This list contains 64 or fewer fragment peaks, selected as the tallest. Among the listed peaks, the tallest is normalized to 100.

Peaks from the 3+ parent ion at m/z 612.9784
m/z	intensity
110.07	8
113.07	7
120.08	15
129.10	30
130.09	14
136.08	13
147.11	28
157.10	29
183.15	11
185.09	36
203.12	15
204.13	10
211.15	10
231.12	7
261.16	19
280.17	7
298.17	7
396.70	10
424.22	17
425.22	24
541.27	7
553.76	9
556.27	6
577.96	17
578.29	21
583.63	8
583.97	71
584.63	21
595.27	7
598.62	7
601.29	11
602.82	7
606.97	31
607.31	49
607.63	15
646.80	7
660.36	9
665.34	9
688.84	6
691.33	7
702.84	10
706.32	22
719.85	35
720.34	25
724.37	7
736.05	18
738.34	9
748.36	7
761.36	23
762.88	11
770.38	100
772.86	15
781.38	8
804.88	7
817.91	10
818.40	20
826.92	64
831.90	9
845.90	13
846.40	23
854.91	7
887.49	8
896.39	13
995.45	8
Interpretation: SPLTGGIKEANAGGIASQK with a calcium ion in place of two protons (+37.947 Da); the site is not settled
Reliability: 40%
Also possible: none
Measured neutral mass: 1835.913 Da
Annotation:
- y1, 147.11
- y7, 660.36
- y14^2+, 691.33
- y15^2+, 719.85
- y16^2+, 770.38
- y17^2+, 826.92
- y18^3+, 583.97
- b2, 185.09
- b3, 298.17
- b11^2+, 553.76
- b15^2+, 702.84
- b18^2+, 845.90
- y1-H2O, 129.10
- y1-NH3, 130.09
- y16-H2O^2+, 761.36
- y17-H2O^2+, 817.91
- y17-NH3^2+, 818.40
- b3-H2O, 280.17
- b17-H2O^2+, 772.86
- a2, 157.10
- prec-H2O^3+, 606.97
- prec-NH3^3+, 607.31
- internal PL-CO, 183.15
- internal PL, 211.15
- b18^2+ iso1, 846.40

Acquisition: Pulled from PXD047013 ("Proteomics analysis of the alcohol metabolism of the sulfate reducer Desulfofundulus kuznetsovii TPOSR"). Sample organism: Desulfofundulus sp. TPOSR. Recorded for this sample: strain: TPOSR (DSM 110707); genome: GCF_011393055.1; material: cells; treatment: lactate (20 mM) as electron donor; time: mid-exponential phase. Cleaved with trypsin. The instrument in this experiment was Orbitrap Exploris 480; ions were fragmented by HCD.